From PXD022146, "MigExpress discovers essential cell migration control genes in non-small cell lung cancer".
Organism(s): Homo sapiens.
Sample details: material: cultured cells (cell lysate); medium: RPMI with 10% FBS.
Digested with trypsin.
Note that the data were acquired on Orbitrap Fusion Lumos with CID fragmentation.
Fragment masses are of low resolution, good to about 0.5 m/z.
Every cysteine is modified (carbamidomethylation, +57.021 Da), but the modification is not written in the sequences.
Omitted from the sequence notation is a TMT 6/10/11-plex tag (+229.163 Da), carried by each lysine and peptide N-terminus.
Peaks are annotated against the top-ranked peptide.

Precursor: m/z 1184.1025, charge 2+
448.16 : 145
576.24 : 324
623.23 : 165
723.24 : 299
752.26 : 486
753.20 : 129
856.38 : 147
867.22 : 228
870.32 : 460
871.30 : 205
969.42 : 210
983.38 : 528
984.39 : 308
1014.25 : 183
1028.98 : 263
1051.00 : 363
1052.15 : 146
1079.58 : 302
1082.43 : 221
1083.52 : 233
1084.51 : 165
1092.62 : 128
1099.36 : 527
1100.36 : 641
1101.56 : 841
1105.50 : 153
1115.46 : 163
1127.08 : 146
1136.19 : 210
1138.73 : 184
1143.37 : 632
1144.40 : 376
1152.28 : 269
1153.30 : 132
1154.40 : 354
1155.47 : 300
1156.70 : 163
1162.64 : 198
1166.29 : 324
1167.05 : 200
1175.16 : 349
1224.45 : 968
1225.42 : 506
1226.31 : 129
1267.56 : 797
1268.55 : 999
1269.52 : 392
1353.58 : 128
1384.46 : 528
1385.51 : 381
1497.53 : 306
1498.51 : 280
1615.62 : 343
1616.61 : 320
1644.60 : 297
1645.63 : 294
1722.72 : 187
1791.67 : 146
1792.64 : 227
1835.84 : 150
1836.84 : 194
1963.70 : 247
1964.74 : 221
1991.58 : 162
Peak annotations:
y3 +SCK	623.23
y4 +E	752.26
y5 +D	867.22
y6 +F	1014.25
y8 +PL	1224.45
y9 +C	1384.46
y10 +L	1497.53
y11 +F	1644.60
y12 +F	1791.67
b2 +FA	448.16
b3 +Q	576.24
b4 +F	723.24
b5 +F	870.32
b6 +L	983.38
b7 +C	1143.37
b9 +PL	1353.58
b11 +FD	1615.62
a7	1115.46
prec-H2O++	1175.16
y4 M+1	753.20
b5 M+1	871.30
b6 M+1	984.39
b7 M+1	1144.40
y8 M+1	1225.42
y9 M+1	1385.51
y10 M+1	1498.51
b11 M+1	1616.61
y11 M+1	1645.63
Plausible peptides: {"FAQFFLCPLFDESCK": "near certain"}
Calculated monoisotopic mass: 2366.1845 Da; Intensity explained: 47%; Cleavages seen: 10 of 14; Organism: Homo sapiens; Measured neutral mass: 2366.190 Da; Residues the ladder does not order: F1-A2, P8-L9, S13-K15